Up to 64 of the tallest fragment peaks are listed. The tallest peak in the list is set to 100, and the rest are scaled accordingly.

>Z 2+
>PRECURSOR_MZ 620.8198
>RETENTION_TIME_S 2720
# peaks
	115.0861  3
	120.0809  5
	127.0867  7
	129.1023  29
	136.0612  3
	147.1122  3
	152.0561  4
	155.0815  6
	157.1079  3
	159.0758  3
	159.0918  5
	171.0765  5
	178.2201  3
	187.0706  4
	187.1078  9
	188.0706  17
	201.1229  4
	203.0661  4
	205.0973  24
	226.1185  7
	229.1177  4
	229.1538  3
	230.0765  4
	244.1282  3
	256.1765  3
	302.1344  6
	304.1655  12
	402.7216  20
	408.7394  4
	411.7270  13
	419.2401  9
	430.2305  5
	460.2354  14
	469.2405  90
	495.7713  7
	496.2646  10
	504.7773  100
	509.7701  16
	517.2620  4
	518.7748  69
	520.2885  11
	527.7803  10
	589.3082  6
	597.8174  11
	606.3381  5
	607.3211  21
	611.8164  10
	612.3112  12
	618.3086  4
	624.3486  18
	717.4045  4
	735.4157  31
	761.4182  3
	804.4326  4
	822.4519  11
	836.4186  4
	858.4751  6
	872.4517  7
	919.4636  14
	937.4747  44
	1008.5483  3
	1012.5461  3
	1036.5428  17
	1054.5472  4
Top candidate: RVYTSKSDVW
Chance of being right: 99%
Close rivals: none close
PTMs: none
Precursor mass error: +0.2 ppm
Explained intensity: 59%
Stretches of unproven order: R1-V2
Labelled peaks: 159.0918 immonium W | 203.0661 SD internal | 205.0973 y1 | 256.1765 b2 | 302.1344 SDV internal | 304.1655 y2 | 402.7216 b7-H2O 2+ | 411.7270 b7 2+ | 419.2401 b3 | 430.2305 KSDV internal | 460.2354 b8-H2O 2+ | 469.2405 b8 2+ | 509.7701 b9-H2O 2+ | 518.7748 b9 2+ | 520.2885 b4 | 589.3082 b5-H2O | 607.3211 b5 | 611.8164 parent-H2O 2+ | 612.3112 parent-NH3 2+ | 717.4045 b6-H2O | 735.4157 b6 | 804.4326 b7-H2O | 822.4519 b7 | 919.4636 b8-H2O | 937.4747 b8 | 1008.5483 a9 | 1036.5428 b9

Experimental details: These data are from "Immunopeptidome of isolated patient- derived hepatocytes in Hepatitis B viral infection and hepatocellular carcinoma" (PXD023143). Sample source (organism): Homo sapiens. The sample: extract: HLA-I bound peptides (immunoprecipitation). No protease was used to prepare these peptides. For these measurements the instrument was Orbitrap Fusion Lumos and fragmentation was done by HCD.